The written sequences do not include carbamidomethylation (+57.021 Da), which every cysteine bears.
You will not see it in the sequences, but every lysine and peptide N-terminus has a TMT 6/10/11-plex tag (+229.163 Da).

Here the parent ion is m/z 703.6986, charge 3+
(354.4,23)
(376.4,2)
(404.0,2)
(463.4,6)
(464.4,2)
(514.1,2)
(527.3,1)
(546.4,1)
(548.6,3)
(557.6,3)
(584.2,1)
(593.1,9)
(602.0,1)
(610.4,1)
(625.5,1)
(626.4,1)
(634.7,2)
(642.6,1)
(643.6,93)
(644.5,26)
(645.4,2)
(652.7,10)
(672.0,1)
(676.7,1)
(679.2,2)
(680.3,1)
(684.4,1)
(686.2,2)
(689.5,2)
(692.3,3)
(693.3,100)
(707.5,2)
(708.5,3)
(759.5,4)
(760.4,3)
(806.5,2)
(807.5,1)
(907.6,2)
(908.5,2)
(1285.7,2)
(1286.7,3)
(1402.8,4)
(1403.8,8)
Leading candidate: AAEEEPSTSATVPM(+15.99)SK - probable, 90%
Modifications: oxidation on M14
Theoretical neutral mass: 2108.0713 Da
Backbone bonds with an ion: 7 of 15
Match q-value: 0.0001
Source protein: RING-type E3 ubiquitin-protein ligase PPIL2 (PPIL2, Q13356)
Organism: Homo sapiens
Observed mass: 2108.074 Da
Interpreted peaks: y1 376.4, y2 463.4, y3 610.4, y5 2+ 404.0, y6 907.6, b5 759.5, b11 2+ 652.7, b12 1402.8, b8-H2O 2+ 514.1, b9-H2O 2+ 557.6, b10-H2O 2+ 593.1, b11-H2O 2+ 643.6, b12-H2O 2+ 693.3, y4 2+ or b2-H2O 354.4, y2 iso1 464.4

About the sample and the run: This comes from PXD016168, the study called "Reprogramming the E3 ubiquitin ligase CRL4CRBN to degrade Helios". This one is from Homo sapiens. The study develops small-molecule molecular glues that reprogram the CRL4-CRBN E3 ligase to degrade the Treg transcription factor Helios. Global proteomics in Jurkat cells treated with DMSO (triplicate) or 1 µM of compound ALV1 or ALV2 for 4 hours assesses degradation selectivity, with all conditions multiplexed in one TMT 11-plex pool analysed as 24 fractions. Sample details: run type: fraction series; strain: Jurkat; material: cells; health: T-cell acute lymphoblastic leukemia cell line; time: 4 hours; tmt channels: vehicle (DMSO) x3, ALV1 1 µM, ALV2 1 µM; fraction: 12. The digesting enzyme was trypsin. Instrument used: Orbitrap Fusion Lumos. Fragmentation used: CID. Fragments were measured at unit resolution, so match them within 0.5 m/z.